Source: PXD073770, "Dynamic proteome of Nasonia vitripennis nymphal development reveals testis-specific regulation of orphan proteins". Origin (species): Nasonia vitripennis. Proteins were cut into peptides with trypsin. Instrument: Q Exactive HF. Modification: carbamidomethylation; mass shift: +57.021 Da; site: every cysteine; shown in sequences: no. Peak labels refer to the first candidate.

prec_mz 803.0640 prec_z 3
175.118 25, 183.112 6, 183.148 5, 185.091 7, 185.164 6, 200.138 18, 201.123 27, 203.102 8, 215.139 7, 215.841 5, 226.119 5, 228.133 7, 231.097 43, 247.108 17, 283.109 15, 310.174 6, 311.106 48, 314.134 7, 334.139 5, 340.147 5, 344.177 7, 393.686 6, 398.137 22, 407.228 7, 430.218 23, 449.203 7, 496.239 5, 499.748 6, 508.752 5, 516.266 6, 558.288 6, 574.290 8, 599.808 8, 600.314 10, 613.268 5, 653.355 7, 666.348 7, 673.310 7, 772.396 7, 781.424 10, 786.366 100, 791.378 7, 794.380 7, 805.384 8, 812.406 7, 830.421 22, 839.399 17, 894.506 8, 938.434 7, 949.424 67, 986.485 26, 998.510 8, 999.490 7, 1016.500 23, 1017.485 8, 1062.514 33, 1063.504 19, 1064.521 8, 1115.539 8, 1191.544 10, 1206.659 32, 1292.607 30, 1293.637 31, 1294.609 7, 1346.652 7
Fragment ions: y2+ 310.174 | y4+ 574.290 | y6+ 786.366 | y6++ 393.686 | y7+ 949.424 | y8+ 1062.514 | y9+ 1191.544 | y10+ 1292.607 | b2+ 231.097 | b3+ 344.177 | b7+ 830.421 | b8+ 1016.500 | b8++ 508.752 | b9++ 558.288 | b4-NH3++ 228.133 | b7-H2O+ 812.406 | b8-H2O+ 998.510 | b8-NH3+ 999.490 | b8-H2O++ 499.748 | b10-H2O++ 599.808 | a2+ 203.102 | VT-H2O internal 183.112 | VT internal 201.123 | PDT internal 314.134 | b10-H2O++ isotope 600.314
Top hit: TEIKQETWVTELYPDTYYK (firm, 99%)
Theoretical neutral mass: 2406.1631 Da
Matched intensity: 49%
Observed mass: 2406.170 Da
Residues the ladder does not order: T1-E2, K4-T7, P14-D15, T16-Y17, Y18-K19